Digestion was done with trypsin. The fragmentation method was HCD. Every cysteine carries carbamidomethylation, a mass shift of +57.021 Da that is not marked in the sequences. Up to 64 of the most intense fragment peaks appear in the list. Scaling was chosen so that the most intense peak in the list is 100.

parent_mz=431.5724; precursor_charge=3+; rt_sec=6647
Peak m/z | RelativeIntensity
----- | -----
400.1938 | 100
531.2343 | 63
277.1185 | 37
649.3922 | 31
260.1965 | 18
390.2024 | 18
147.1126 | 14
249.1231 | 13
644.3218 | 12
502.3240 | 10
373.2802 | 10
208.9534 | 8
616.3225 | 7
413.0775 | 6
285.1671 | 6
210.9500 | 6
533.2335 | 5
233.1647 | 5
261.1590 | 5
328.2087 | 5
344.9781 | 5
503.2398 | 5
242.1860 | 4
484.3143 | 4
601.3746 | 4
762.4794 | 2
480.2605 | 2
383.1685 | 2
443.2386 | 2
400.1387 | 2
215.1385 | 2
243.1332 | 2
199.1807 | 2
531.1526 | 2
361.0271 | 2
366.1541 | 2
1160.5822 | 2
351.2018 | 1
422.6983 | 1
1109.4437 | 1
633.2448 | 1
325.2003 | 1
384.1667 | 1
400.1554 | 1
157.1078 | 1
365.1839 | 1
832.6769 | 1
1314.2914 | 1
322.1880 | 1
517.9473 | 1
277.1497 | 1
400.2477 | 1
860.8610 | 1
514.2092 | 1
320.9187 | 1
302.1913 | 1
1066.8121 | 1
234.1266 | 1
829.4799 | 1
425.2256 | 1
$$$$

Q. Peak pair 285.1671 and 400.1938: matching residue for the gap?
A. The spacing of 115.0267 matches aspartate (D), whose residue mass is 115.0269.

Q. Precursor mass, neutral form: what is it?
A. The neutral mass is 1291.695 Da, from (m/z − 1.00728) × 3.

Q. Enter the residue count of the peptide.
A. Peptide length = 10 residues.

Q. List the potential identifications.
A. RQDMIFEILK 99%

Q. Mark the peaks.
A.
147.11  y1
215.14  int. EI-CO
233.16  int. IF-CO
242.19  y2-H2O
243.13  int. EI
249.12  int. FE-CO
260.20  y2
261.16  int. IF
277.12  int. FE
285.17  b2
325.20  y5 2+
373.28  y3
383.17  b3-NH3
390.20  int. IFE
400.19  b3
484.31  y4-H2O
502.32  y4
503.24  a4
514.21  b4-NH3
531.23  b4
616.32  a5
644.32  b5
649.39  y5
762.48  y6